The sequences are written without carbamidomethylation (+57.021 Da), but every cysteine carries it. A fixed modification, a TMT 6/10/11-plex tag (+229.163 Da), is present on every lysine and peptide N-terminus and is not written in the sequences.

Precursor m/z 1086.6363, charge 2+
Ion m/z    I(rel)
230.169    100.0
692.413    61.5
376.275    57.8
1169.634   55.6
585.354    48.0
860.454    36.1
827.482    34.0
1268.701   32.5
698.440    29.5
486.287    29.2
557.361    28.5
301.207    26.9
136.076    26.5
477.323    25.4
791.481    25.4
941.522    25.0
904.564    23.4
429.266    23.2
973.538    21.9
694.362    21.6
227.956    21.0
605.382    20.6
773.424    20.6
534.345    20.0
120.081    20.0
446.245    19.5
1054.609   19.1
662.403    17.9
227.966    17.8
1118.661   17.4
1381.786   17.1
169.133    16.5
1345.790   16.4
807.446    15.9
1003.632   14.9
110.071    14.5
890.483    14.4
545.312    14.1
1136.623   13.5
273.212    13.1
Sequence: AQGVLENLDVLVSQTK
Confidence: almost certain, 99%
Alternative assignments: nothing close
PTMs: only the fixed ones
Organism: Drosophila melanogaster
Precursor neutral mass: 2171.258 Da
Order not shown by the fragments: none
Ions assigned: 230.169 tag ion | 273.212 a1 | 301.207 b1 | 376.275 y1 | 429.266 b2 | 477.323 y2 | 486.287 b3 | 557.361 a4 | 585.354 b4 | 605.382 y3 | 692.413 y4 | 698.440 b5 | 791.481 y5 | 827.482 b6 | 904.564 y6 | 941.522 b7 | 1003.632 y7 | 1054.609 b8 | 1118.661 y8 | 1169.634 b9 | 1268.701 b10 | 1345.790 y10 | 1381.786 b11

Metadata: Origin (species): Drosophila melanogaster. Conditions of this sample: material: embryos; time: 18-24 h after egg laying; extract: anti-HA immunoprecipitation; mixed conditions: BRWD3-HA IP and Oregon-R control IP, 3 replicates each. enzyme=trypsin. Fragmentation by HCD; spectra measured on Orbitrap Fusion.